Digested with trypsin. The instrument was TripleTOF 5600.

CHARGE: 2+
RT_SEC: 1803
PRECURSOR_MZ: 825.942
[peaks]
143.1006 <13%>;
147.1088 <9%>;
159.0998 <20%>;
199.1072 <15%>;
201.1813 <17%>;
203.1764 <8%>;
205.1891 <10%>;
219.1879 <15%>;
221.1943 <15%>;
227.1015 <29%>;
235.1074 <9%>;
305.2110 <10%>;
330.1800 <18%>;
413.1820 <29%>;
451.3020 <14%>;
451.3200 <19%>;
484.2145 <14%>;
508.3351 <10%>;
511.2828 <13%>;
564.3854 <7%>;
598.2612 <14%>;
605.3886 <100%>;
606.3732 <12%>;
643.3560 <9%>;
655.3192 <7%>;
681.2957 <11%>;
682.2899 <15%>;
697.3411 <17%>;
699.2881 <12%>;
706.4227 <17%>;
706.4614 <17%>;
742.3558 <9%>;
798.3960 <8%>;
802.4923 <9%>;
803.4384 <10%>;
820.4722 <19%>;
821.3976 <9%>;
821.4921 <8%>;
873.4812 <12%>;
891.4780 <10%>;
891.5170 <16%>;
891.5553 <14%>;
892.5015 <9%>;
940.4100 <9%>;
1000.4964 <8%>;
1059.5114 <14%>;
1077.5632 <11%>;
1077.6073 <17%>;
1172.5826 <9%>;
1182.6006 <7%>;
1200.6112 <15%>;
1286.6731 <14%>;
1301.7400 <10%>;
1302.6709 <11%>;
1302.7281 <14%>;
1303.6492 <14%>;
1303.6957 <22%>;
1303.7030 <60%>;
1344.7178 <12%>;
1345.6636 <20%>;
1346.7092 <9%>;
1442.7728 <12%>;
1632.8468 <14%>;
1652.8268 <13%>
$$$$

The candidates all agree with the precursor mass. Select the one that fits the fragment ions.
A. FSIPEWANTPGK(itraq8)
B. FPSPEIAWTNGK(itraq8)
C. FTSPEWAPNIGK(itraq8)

(A)
Matching b and y ions: 8 for A, 2 for B and 2 for C.

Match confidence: very strong, 99%
Assigned peaks:
m/z 235.1074: b2
m/z 305.2110: cleaved tag
m/z 330.1800: b3-H2O
m/z 413.1820: internal PEW
m/z 451.3200: y1
m/z 484.2145: internal PEWA
m/z 508.3351: y2
m/z 598.2612: internal PEWAN
m/z 605.3886: y3
m/z 643.3560: y9-H2O++
m/z 742.3558: b6-H2O
m/z 820.4722: y5
m/z 891.5170: y6
m/z 1077.6073: y7
m/z 1286.6731: y9-NH3
m/z 1303.6957: y9